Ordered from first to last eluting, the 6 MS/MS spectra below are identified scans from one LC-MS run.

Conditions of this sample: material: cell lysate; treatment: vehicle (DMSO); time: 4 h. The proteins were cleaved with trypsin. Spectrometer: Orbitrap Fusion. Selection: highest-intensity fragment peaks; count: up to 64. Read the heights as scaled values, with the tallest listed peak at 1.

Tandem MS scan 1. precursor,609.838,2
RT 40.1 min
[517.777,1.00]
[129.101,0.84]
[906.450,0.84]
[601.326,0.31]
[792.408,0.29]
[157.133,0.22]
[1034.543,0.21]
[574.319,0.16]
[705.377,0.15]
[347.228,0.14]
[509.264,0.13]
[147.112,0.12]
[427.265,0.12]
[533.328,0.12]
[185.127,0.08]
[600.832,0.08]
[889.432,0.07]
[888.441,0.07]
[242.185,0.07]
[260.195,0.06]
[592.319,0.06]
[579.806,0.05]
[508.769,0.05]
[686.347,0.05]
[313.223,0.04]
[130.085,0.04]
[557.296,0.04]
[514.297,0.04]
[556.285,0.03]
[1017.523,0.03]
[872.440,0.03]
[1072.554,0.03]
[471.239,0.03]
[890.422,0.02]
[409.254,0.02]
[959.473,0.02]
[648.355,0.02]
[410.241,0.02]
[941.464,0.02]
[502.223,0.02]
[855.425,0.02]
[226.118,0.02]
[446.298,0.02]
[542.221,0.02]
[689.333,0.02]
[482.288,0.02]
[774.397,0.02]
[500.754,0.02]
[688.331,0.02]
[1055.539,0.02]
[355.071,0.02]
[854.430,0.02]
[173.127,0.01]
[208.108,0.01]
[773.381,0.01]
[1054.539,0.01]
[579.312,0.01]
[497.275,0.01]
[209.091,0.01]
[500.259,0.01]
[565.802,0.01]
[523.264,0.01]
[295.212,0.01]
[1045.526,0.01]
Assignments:
- y1-H2O, 129.101
- y1-NH3, 130.085
- y1, 147.112
- a2, 157.133
- b2, 185.127
- y2-H2O, 242.185
- y2, 260.195
- b3-H2O, 295.212
- b3, 313.223
- y3, 347.228
- b4-H2O, 409.254
- b4-NH3, 410.241
- b4, 427.265
- y4, 446.298
- b10-H2O(2+), 471.239
- b5-NH3, 497.275
- y10-H2O(2+), 508.769
- y10-NH3(2+), 509.264
- b5, 514.297
- y10(2+), 517.777
- y5, 533.328
- y11-NH3(2+), 565.802
- y11(2+), 574.319
- prec-H2O(2+), 600.832
- prec-NH3(2+), 601.326
- y6, 648.355
- b7, 686.347
- y7, 705.377
- b8, 773.381
- y8-H2O, 774.397
- y8, 792.408
- b9-H2O, 854.430
- b9-NH3, 855.425
- b9, 872.440
- y9-H2O, 888.441
- y9-NH3, 889.432
- y9, 906.450
- b10-H2O, 941.464
- b10, 959.473
- y10-NH3, 1017.523
- y10, 1034.543
- b11-H2O, 1054.539
- b11-NH3, 1055.539
- b11, 1072.554
Proposed peptides:
1. ALKNSGDSVSLK: near certain, 99%
Molecular formula: C51H91N15O19
Calculated mass: 1217.6616 Da
Bond coverage: 11 of 11
Protein's organism: Enterocloster citroniae
Precursor neutral mass: 1217.661 Da

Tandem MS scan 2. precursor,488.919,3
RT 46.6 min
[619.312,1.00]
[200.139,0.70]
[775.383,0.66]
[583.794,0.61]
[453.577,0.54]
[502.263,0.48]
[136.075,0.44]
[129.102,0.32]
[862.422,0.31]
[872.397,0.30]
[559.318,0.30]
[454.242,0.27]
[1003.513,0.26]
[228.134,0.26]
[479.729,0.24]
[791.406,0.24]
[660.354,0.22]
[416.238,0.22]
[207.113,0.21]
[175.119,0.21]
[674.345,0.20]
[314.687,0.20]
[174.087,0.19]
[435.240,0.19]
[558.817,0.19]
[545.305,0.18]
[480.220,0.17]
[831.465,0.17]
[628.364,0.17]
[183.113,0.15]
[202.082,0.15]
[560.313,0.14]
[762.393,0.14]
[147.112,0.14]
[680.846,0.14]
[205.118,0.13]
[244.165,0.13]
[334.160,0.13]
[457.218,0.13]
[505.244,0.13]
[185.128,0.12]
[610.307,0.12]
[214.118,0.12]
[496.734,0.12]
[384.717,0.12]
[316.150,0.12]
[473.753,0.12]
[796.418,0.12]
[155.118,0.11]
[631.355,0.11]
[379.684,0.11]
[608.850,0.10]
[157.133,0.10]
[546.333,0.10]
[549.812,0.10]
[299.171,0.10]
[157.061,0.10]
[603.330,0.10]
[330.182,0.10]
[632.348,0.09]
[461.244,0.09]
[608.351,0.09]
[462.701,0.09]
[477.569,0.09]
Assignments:
- Y immonium, 136.075
- y1, 175.119
- a2, 200.139
- b2, 228.134
- b3, 299.171
- y7(2+), 416.238
- y8(2+), 473.753
- y9(2+), 502.263
- y4, 546.333
- y10(2+), 583.794
- y11-H2O(2+), 610.307
- y11(2+), 619.312
- y7, 831.465
- y9, 1003.513
Proposed peptides:
1. NLAYGDGLDDKKR: near certain, 99%
Molecular formula: C62H101N19O22
Calculated mass: 1463.7369 Da
Bond coverage: 7 of 12
Precursor neutral mass: 1463.735 Da
Further peaks fit a co-eluting peptide: VNMAVANTR (2+, m/z 488.26): b2 214.118, y4 461.244, y5 560.313, y6 631.355, y7 762.393

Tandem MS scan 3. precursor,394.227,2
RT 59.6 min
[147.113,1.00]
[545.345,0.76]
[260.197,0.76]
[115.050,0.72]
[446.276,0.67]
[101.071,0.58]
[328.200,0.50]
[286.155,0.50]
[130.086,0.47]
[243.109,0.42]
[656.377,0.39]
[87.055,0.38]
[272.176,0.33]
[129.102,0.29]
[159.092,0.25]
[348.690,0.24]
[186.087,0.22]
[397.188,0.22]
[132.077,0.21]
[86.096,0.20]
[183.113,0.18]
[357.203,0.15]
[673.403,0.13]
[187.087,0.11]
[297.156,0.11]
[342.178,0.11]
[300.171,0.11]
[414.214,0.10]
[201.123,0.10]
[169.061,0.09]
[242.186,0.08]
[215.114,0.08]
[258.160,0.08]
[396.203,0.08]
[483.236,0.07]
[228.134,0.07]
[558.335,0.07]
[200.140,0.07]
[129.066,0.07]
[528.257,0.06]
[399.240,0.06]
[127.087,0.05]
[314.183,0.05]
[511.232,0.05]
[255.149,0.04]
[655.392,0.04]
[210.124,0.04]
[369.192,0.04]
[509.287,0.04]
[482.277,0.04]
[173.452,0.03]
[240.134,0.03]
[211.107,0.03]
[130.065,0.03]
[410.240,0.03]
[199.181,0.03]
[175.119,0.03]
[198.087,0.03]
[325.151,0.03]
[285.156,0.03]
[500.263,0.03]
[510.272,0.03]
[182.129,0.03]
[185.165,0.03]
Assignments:
- L/I immonium, 86.096
- a2, 87.055
- Q immonium, 101.071
- b2, 115.050
- y1-H2O, 129.102
- y1-NH3, 130.086
- y1, 147.113
- W immonium, 159.092
- int(GQ), 186.087
- int(QV-CO), 200.140
- a3, 215.114
- int(QV), 228.134
- y2-H2O, 242.186
- b3, 243.109
- int(VW-CO), 258.160
- y2, 260.197
- int(WI-CO), 272.176
- int(GQV), 285.156
- int(VW), 286.155
- int(WI), 300.171
- a4, 314.183
- b4-NH3, 325.151
- b4, 342.178
- y6-NH3(2+), 357.203
- int(VWI), 399.240
- int(QVW), 414.214
- y3, 446.276
- a5, 500.263
- b5-NH3, 511.232
- b5, 528.257
- y4, 545.345
- y5-NH3, 656.377
- y5, 673.403
Proposed peptides:
1. GGQVWIK: near certain, 99%
Molecular formula: C37H58N10O9
Calculated mass: 786.4388 Da
Bond coverage: 5 of 6
Protein's organism: [Clostridium] asparagiforme
Precursor neutral mass: 786.439 Da

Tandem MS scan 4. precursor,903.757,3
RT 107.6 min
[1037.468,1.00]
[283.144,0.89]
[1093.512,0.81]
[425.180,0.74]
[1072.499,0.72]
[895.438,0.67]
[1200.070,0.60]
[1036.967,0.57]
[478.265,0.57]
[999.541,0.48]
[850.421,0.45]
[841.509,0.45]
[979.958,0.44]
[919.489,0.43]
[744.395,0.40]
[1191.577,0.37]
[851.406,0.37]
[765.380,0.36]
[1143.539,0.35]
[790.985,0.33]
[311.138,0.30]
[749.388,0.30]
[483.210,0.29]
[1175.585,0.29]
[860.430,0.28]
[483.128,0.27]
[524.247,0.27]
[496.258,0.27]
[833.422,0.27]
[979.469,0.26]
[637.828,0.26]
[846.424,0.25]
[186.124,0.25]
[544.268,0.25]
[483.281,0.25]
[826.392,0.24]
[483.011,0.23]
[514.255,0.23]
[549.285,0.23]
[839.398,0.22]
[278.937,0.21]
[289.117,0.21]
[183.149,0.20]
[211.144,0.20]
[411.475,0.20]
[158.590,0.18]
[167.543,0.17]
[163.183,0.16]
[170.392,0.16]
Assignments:
- a2, 283.144
- b2, 311.138
- b3, 425.180
- a4, 496.258
- b4, 524.247
- b7, 839.398
- y17(2+), 979.469
- y18(2+), 1036.967
- y18(2+) isotope, 1037.468
- y9, 1072.499
- y19(2+), 1093.512
- y21-NH3(2+), 1191.577
- y21(2+), 1200.070
Proposed peptides:
1. YFNVIDSFDTHANIPQHYDAVDK: very likely, 90%
Molecular formula: C123H173N31O39
Calculated mass: 2708.2507 Da
Bond coverage: 7 of 22
Protein's organism: Enterocloster hominis
Precursor neutral mass: 2708.249 Da

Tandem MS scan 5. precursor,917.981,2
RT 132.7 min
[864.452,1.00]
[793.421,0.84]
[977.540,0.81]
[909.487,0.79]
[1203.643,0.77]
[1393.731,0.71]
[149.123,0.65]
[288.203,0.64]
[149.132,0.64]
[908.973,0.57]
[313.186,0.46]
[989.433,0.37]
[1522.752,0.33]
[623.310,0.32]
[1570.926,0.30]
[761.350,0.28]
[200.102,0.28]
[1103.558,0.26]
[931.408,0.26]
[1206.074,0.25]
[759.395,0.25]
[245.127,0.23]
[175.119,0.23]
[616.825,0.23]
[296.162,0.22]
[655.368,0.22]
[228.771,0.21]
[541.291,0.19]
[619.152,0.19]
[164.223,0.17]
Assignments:
- y1, 175.119
- b2, 200.102
- y2, 288.203
- b3-NH3, 296.162
- b3, 313.186
- y5, 623.310
- y7, 793.421
- y8, 864.452
- prec-H2O(2+), 908.973
- y9, 977.540
- y13, 1393.731
- y14, 1522.752
Proposed peptides:
1. QAIESDTLLAGIYGDLR: near certain, 99%
Molecular formula: C80H131N21O28
Calculated mass: 1833.9472 Da
Bond coverage: 9 of 16
Protein's organism: Enterocloster hominis
Precursor neutral mass: 1833.947 Da

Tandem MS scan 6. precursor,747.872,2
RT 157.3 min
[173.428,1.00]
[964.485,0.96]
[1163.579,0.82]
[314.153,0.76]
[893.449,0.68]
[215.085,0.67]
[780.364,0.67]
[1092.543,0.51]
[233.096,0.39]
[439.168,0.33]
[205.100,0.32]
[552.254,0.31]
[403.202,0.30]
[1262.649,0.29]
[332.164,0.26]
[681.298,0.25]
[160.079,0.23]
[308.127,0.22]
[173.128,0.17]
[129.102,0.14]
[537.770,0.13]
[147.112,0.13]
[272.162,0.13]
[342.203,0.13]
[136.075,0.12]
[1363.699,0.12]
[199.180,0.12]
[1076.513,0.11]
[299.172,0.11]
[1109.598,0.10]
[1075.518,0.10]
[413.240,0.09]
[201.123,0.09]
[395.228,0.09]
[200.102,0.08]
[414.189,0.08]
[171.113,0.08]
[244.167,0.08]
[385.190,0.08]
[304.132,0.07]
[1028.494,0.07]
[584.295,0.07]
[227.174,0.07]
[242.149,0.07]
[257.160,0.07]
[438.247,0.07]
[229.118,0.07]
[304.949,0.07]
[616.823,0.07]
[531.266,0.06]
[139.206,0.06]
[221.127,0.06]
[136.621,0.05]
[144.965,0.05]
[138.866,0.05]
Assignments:
- y1-H2O, 129.102
- y1, 147.112
- int(VA), 171.113
- int(TV-CO), 173.128
- int(AQ), 200.102
- int(TV), 201.123
- a2, 205.100
- b2-H2O, 215.085
- int(VE), 229.118
- b2, 233.096
- int(TVA), 272.162
- int(VAQ), 299.172
- y2, 308.127
- b3-H2O, 314.153
- b3, 332.164
- int(IVE), 342.203
- b4-H2O, 385.190
- b4, 403.202
- int(AIVE), 413.240
- y3, 439.168
- b5, 531.266
- y9-H2O(2+), 537.770
- y4, 552.254
- y5, 681.298
- y6, 780.364
- y7, 893.449
- y8, 964.485
- y9-NH3, 1075.518
- y9-NH3 isotope, 1076.513
- y9, 1092.543
- y10, 1163.579
- y11, 1262.649
- y12, 1363.699
Proposed peptides:
1. MTVAQAIVEIMC[+58.0055]K: very likely, 90%
Precursor neutral mass: 1493.729 Da